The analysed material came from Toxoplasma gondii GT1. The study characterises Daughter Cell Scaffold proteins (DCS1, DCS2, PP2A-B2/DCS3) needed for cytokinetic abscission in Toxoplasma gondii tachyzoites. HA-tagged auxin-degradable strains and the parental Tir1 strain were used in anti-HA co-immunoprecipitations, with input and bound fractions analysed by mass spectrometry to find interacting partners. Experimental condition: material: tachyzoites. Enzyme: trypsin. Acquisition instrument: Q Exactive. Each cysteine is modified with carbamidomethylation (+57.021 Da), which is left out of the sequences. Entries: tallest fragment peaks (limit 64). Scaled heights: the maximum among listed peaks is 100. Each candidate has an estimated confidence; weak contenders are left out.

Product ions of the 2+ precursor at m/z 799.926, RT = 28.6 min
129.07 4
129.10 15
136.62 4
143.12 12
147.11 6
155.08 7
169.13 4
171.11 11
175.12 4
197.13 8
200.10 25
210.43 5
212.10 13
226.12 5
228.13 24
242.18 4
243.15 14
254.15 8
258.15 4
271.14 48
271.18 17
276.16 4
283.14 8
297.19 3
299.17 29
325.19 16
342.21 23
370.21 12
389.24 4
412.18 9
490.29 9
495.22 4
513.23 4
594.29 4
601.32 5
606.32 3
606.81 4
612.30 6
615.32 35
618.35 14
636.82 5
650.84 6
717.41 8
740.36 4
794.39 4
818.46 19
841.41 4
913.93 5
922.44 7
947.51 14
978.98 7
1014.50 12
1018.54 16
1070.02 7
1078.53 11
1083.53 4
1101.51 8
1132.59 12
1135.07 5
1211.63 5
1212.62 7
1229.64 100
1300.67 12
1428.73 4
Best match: VAGAAPNAETVQTLEK
Estimated probability: 0.99
Modified residues: none
Formula: C68H115N19O25
Monoisotopic mass: 1597.8312 Da
Backbone bonds with an ion: 14 of 15
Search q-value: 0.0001
Source protein: ubiquitinyl hydrolase 1 (TGGT1_213870, S7UPJ5)
Protein's organism: Toxoplasma gondii
Neutral mass: 1597.837 Da
Assignments:
int(AG) 129.07
y1-H2O 129.10
a2 143.12
y1 147.11
b2 171.11
int(AGA) 200.10
int(PN) 212.10
b3 228.13
y2-H2O 258.15
int(AGAA) 271.14
a4 271.18
y2 276.16
int(APN) 283.14
b4 299.17
a5 342.21
b5 370.21
y3 389.24
int(PNAE) 412.18
y4 490.29
int(PNAET) 513.23
y5-NH3 601.32
y11-H2O^2 606.32
y11-NH3^2 606.81
int(PNAETV) 612.30
y11^2 615.32
y5 618.35
y12^2 650.84
y6 717.41
y7 818.46
y8 947.51
y9 1018.54
y10 1132.59
y11-H2O 1211.63
y11-NH3 1212.62
y11 1229.64
y12 1300.67
y14 1428.73